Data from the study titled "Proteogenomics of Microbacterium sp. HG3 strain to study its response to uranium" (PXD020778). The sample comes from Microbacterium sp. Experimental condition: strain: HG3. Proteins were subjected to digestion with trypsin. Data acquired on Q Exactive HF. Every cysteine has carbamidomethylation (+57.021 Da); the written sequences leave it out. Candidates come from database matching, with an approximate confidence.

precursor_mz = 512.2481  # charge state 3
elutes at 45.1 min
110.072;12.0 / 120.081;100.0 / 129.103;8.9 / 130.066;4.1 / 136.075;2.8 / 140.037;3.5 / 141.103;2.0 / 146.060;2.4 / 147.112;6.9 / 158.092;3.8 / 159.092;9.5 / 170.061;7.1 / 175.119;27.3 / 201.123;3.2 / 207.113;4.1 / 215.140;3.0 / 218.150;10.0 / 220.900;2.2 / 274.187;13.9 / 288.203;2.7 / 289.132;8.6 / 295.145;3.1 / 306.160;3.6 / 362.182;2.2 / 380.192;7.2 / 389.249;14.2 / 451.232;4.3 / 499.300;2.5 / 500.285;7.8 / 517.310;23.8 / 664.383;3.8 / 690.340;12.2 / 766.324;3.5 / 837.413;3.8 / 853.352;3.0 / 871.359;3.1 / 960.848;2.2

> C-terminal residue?
Residue: arginine (R).

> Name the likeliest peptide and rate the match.
EIHAMSDSFQTLR (99%)

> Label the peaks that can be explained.
175.119 = y1, 288.203 = y2, 389.249 = y3, 517.310 = y4, 664.383 = y5, 380.192 = b3, 451.232 = b4, 871.359 = b8, 158.092 = y1-NH3, 499.300 = y4-H2O, 500.285 = y4-NH3, 362.182 = b3-H2O, 766.324 = b7-H2O, 853.352 = b8-H2O, 215.140 = a2, 110.072 = immonium H, 120.081 = immonium F

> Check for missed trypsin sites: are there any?
Count: 0.